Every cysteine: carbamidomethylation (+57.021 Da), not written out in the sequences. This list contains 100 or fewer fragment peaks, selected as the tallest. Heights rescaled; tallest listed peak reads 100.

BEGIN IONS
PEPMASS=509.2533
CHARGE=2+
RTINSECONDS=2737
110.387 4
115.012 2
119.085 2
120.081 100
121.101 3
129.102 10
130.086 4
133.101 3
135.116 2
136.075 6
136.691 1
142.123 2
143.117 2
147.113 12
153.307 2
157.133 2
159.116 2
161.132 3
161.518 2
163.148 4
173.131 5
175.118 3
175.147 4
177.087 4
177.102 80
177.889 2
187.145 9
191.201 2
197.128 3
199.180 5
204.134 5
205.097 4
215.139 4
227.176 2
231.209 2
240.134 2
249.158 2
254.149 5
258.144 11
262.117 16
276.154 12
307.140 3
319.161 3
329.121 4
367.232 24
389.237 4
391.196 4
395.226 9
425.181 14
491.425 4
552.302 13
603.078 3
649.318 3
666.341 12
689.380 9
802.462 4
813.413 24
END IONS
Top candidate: GFFNYIEK
Conf.: 99%
PTMs: none
Calculated mass: 1016.4967 Da
Precursor mass error: -4.6 ppm
Bond coverage: 6 of 7
Stretches of unproven order: G1-F2
Fragment matches: imm F = 120.081; y1-H2O = 129.102; y1-NH3 = 130.086; imm Y = 136.075; y1 = 147.113; a2 = 177.102; b2 = 205.097; y2-H2O = 258.144; int. FN = 262.117; y2 = 276.154; y3 = 389.237; int. NYI = 391.196; int. FNY = 425.181; y4 = 552.302; y5-NH3 = 649.318; y5 = 666.341; y6 = 813.413

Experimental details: The biological source of the sample is Homo sapiens. Digested with trypsin. The experiment used HCD for fragmentation.